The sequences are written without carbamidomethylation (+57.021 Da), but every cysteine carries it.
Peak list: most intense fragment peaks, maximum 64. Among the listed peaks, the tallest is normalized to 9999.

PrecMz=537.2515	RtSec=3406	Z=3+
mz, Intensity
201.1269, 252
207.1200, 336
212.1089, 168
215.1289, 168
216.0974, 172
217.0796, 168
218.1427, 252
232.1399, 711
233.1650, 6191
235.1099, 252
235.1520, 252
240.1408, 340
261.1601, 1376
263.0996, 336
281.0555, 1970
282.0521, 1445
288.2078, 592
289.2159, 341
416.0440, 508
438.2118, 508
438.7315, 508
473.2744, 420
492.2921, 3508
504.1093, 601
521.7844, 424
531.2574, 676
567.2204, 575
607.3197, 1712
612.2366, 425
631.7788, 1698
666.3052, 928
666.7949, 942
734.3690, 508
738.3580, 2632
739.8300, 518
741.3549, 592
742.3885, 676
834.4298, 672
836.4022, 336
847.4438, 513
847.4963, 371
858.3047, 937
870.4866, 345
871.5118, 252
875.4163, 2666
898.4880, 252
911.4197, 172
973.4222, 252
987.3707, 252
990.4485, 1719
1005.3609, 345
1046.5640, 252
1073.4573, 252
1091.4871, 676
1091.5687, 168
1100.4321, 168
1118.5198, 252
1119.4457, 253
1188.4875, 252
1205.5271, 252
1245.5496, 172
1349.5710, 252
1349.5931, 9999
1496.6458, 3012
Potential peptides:
1. LFSGNTDHMDFLGR (prob. 0.99)
Calculated monoisotopic mass: 1608.7355 Da | Error: -1.7 ppm | Bond coverage: 11 of 13 | Observed mass: 1608.733 Da
Peak assignments: [(1349.5931, "y12"), (233.1650, "a2"), (492.2921, "y4"), (1496.6458, "y13"), (875.4163, "y7"), (738.3580, "y6"), (990.4485, "y8"), (607.3197, "y5"), (631.7788, "y11²⁺"), (261.1601, "b2"), (666.7949, "y12-NH3²⁺"), (232.1399, "y2"), (531.2574, "p-H2O³⁺"), (1091.4871, "y9"), (739.8300, "y13-H2O²⁺"), (438.2118, "y7²⁺"), (263.0996, "internal DF"), (973.4222, "y8-NH3"), (1188.4875, "y10-NH3"), (1205.5271, "y10"), (216.0974, "internal NT"), (1245.5496, "y11-NH3"), (217.0796, "internal TD"), (1100.4321, "b10-H2O")]

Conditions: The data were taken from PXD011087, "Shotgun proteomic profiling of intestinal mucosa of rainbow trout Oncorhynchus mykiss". This sample is of Oncorhynchus mykiss origin. Sample conditions: material: posterior intestinal mucosa; treatment: Yersinia ruckeri biotype 2 (A7959-11) bath exposure; time: 3 days post exposure; extract: FASP tryptic digest. Digestion of the proteins employed trypsin. Acquisition instrument: TripleTOF 5600.